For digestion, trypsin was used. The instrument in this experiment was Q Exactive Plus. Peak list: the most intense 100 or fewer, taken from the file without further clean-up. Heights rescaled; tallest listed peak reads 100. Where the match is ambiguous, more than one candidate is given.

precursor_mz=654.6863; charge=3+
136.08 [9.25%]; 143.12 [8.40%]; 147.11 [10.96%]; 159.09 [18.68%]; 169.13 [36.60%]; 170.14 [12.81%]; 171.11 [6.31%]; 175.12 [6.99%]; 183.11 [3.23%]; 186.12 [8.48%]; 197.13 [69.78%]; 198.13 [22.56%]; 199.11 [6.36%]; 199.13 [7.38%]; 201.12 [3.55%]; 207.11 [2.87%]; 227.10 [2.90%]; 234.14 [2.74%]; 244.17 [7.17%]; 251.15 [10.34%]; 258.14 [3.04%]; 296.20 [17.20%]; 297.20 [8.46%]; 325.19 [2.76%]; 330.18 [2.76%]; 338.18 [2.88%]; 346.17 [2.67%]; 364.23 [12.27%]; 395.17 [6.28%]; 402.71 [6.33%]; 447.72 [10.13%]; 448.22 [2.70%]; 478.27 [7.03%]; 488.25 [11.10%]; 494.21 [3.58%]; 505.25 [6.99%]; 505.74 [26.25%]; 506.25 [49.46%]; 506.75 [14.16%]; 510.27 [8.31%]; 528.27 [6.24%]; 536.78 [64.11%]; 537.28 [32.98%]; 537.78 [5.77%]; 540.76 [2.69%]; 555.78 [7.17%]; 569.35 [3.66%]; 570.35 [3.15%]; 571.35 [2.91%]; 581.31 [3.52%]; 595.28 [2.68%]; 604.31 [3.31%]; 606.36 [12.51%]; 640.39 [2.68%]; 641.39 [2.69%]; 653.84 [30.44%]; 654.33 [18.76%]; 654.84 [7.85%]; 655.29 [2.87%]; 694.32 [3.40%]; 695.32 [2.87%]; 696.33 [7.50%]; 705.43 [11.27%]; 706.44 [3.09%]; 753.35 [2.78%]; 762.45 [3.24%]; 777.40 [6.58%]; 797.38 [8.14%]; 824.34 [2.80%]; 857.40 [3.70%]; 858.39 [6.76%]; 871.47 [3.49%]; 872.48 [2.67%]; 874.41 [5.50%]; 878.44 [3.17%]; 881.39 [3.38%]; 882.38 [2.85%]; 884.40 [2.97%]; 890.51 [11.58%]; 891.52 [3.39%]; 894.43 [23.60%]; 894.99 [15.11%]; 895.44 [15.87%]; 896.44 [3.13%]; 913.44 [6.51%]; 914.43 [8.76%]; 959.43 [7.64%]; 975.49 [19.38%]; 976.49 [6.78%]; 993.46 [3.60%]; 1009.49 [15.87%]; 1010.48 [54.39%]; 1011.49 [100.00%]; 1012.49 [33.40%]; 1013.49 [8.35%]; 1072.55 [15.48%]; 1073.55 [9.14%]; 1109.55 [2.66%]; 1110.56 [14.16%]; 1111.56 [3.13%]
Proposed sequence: LHIIEVGQPPTGNQPFSK (near certain)
Mods: none
Chemical formula: C89H140N24O26
Monoisotopic mass: 1961.0371 Da
Bonds covered: 11 of 17
Precursor neutral mass: 1961.037 Da
Residues whose order the peaks leave open: L1-H2, I4-E5, T11-Q14, P15-F16
Assignments:
147.11  y1
234.14  y2
251.15  b2
364.23  b3
478.27  y4
488.25  y9^2+
536.78  y10^2+
537.28  y10^2+ iso1
537.78  y10^2+ iso2
595.28  int PPTGNQ
606.36  b5
705.43  b6
706.44  b6 iso1
762.45  b7
878.44  y8
890.51  b8
891.52  b8 iso1
975.49  y9
976.49  y9 iso1
1072.55  y10
1073.55  y10 iso1